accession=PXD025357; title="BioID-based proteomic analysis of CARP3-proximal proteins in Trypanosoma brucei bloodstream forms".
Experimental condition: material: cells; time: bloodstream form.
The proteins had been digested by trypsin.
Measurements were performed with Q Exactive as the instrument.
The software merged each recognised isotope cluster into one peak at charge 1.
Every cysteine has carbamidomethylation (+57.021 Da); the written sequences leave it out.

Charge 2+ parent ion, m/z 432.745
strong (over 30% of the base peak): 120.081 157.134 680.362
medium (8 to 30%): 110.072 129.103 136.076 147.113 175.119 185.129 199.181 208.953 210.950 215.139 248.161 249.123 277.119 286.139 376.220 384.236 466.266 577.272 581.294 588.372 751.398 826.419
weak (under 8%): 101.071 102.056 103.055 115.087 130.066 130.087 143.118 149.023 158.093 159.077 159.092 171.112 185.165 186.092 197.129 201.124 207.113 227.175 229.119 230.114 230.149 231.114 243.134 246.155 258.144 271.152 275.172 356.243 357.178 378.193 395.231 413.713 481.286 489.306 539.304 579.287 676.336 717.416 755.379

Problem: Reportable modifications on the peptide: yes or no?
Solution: No, none.

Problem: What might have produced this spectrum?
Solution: {"LAVDAFTK": "99%"}

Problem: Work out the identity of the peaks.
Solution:
m/z 120.08: Imm-F
m/z 129.10: y1-H2O
m/z 130.09: y1-NH3
m/z 143.12: internal AV-CO
m/z 147.11: y1
m/z 157.13: a2
m/z 171.11: internal AV
m/z 185.13: b2
m/z 230.15: y2-H2O
m/z 231.11: internal FT-H2O
m/z 248.16: y2
m/z 249.12: internal FT
m/z 286.14: internal AVD
m/z 357.18: internal AVDA
m/z 395.23: y3
m/z 466.27: y4
m/z 581.29: y5
m/z 680.36: y6
m/z 751.40: y7